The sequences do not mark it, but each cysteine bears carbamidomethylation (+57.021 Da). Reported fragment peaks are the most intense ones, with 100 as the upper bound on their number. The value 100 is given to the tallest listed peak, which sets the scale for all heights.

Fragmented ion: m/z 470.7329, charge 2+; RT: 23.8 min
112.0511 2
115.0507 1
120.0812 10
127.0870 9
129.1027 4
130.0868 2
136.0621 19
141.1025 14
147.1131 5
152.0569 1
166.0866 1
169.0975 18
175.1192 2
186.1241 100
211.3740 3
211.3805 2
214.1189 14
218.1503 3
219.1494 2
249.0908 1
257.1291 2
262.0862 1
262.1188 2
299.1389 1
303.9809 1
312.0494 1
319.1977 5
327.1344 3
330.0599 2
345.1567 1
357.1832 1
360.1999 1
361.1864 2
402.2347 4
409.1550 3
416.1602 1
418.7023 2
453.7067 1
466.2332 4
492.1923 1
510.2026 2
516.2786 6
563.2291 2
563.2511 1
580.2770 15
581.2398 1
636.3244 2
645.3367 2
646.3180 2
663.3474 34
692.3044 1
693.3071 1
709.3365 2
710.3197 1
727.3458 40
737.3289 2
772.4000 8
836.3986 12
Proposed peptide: NVFNM[Oxidation]TAK 99%
Modified residues: oxidation on M5; Calculated monoisotopic mass: 939.4484 Da; Matched intensity: 67%; Bonds covered: 6 of 7; Source protein: Small ribosomal subunit protein uS5m (Mrps5, Q99N87); Location: 229-236; Protein's organism: Mus musculus; Measured neutral mass: 939.451 Da; Stretches of unproven order: N1-V2
Fragment assignments: 120.08 immonium F, 129.10 y_1-H2O, 130.09 y_1-NH3, 147.11 y_1, 186.12 a_2, 214.12 b_2, 218.15 y_2, 249.09 internal-M[Oxidation]T, 262.09 internal-NM[Oxidation], 262.12 internal-FN, 319.20 y_3, 361.19 b_3, 402.23 y_4-CH4SO, 409.16 internal-FNM[Oxidation], 466.23 y_4, 510.20 internal-FNM[Oxidation]T, 516.28 y_5-CH4SO, 563.25 y_5-NH3, 580.28 y_5, 663.35 y_6-CH4SO, 709.34 y_6-H2O, 710.32 y_6-NH3, 727.35 y_6

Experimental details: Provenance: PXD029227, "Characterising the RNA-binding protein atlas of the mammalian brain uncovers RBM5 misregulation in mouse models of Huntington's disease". The sample originates from Mus musculus. Experimental condition: material: brain hemisphere dissociated cells; genotype: wild type (R6/2 littermate); treatment: UV cross-linked (254 nm); extract: oligo(dT) pull-down of RNA-bound peptides; method: Q Exactive HF, C18 nanoLC, DDA. The protease here was trypsin. Fragmentation: HCD.